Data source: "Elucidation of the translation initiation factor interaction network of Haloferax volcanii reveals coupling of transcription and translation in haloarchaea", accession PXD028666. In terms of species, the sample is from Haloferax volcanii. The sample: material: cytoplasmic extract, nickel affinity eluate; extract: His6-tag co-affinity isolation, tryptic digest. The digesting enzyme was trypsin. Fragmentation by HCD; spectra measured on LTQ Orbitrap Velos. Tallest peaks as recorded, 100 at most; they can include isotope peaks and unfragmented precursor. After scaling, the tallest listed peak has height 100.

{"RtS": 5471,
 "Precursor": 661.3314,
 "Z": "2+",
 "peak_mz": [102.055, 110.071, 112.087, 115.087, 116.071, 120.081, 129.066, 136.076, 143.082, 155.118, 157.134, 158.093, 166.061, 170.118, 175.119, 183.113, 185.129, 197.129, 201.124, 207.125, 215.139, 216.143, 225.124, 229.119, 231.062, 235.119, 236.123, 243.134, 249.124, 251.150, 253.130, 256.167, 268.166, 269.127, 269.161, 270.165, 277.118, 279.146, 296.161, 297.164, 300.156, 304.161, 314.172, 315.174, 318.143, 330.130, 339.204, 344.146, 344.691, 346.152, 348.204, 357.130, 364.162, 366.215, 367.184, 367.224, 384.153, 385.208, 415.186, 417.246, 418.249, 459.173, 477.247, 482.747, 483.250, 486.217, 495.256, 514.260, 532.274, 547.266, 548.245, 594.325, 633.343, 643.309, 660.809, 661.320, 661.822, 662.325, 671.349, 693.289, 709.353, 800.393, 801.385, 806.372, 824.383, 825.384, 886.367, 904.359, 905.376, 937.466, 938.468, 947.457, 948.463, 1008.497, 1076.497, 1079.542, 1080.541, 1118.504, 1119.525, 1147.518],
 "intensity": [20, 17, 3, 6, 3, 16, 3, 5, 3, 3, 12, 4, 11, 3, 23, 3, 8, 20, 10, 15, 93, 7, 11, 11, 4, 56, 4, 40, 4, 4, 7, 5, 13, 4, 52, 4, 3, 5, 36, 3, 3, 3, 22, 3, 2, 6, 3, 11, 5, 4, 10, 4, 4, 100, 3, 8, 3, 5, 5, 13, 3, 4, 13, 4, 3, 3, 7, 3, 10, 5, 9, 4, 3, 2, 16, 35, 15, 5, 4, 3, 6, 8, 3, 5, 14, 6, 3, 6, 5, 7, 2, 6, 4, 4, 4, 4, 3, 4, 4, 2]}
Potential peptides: {"ELAAIDDVEPHL": "90%"}
Calculated mass: 1320.6561 Da; Cleavages seen: 9 of 11; Observed mass: 1320.648 Da
Identified fragments: 269.16 is y2 | 366.22 is y3 | 495.26 is y4 | 594.33 is y5 | 709.35 is y6 | 824.38 is y7 | 937.47 is y8 | 1008.50 is y9 | 1079.54 is y10 | 243.13 is b2 | 314.17 is b3 | 385.21 is b4 | 251.15 is y2-H2O | 348.20 is y3-H2O | 477.25 is y4-H2O | 806.37 is y7-H2O | 225.12 is b2-H2O | 296.16 is b3-H2O | 102.06 is a1 | 215.14 is a2 | 115.09 is internal-AA-CO | 143.08 is internal-AA | 157.13 is internal-LA-CO | 185.13 is internal-LA | 201.12 is internal-ID-CO | 207.13 is internal-PH-CO | 229.12 is internal-ID | 231.06 is internal-DD | 235.12 is internal-PH | 256.17 is internal-LAA | 300.16 is internal-AID | 330.13 is internal-DDV | 344.15 is internal-IDD | 346.15 is internal-EPH-H2O | 364.16 is internal-EPH | 415.19 is internal-AIDD | 459.17 is internal-DDVE | 110.07 is imm. H | 216.14 is a2 isotope | 236.12 is internal-PH isotope | 270.17 is y2 isotope | 297.16 is b3-H2O isotope | 315.17 is b3 isotope | 825.38 is y7 isotope | 938.47 is y8 isotope | 1080.54 is y10 isotope